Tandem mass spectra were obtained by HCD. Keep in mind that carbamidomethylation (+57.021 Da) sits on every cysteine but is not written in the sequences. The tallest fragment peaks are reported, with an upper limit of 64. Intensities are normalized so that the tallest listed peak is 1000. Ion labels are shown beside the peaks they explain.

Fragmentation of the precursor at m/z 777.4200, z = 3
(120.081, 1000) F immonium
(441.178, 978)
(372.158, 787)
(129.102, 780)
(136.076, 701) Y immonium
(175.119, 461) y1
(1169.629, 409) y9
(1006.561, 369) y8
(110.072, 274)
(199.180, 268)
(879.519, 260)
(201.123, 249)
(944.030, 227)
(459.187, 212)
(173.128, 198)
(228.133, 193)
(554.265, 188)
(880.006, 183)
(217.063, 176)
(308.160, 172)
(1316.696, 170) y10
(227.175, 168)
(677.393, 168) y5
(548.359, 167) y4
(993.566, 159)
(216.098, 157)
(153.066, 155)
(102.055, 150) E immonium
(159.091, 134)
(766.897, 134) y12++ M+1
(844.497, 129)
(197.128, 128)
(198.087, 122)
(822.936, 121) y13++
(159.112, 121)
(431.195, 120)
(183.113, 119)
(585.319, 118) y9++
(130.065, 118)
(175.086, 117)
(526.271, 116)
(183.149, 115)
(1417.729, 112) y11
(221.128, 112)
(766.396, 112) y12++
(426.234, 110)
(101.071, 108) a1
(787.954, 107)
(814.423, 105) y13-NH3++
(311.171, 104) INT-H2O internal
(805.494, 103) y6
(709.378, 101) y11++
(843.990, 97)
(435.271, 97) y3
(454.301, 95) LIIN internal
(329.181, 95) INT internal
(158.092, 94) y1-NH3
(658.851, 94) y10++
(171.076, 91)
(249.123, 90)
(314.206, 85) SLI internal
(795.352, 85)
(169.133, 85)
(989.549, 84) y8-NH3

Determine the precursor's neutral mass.
2329.238 Da [(m/z − 1.00728) × 3].

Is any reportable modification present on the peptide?
None to report.

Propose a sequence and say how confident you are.
1. QLMSLIINTFYSNKEIFLR (fairly high, 90%)